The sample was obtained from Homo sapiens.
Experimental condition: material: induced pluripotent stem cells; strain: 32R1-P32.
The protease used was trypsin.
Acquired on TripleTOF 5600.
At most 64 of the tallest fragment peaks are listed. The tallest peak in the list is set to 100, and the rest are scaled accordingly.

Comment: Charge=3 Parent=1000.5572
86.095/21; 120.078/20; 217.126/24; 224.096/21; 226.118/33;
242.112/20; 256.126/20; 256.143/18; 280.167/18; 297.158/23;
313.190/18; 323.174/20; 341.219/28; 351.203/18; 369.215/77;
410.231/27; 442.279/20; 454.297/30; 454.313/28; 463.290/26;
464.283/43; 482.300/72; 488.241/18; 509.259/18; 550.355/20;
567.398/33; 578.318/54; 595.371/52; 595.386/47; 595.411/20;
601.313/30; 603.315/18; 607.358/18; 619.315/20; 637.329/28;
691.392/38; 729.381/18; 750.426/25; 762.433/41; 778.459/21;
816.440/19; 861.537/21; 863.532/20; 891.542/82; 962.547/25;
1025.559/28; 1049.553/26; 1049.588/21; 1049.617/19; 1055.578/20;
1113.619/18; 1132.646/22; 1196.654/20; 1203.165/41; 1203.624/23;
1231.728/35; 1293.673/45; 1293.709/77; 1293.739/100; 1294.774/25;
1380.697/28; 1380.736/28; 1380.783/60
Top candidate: LPSALLPQAPGSVLFQSPFSTVALDTSKK
How sure: 0.99
Mods: none
Molecular formula: C138H223N33O41
Theoretical neutral mass: 2998.6379 Da
Explained intensity: 47%
Bond coverage: 15 of 28
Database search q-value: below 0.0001
Order not fixed by the main ion series: L1-A4, P7-A9, P10-S12, L14-Q16, T21-V22, T26-K29
Fragment ions: 86.095 = Imm-L/I | 120.078 = Imm-F | 226.118 = internal PQ | 242.112 = internal PGS | 280.167 = b3-H2O | 297.158 = internal PQA | 341.219 = a4 | 351.203 = b4-H2O | 369.215 = b4 | 463.290 = y4 | 464.283 = b5-H2O | 482.300 = b5 | 578.318 = y5 | 595.386 = b6 | 603.315 = internal PFSTVA | 691.392 = y6 | 762.433 = y7 | 891.542 = b9 | 962.547 = y9 | 1049.588 = y10 | 1132.646 = b12 | 1196.654 = y11 | 1231.728 = b13 | 1293.709 = y12 | 1380.736 = y13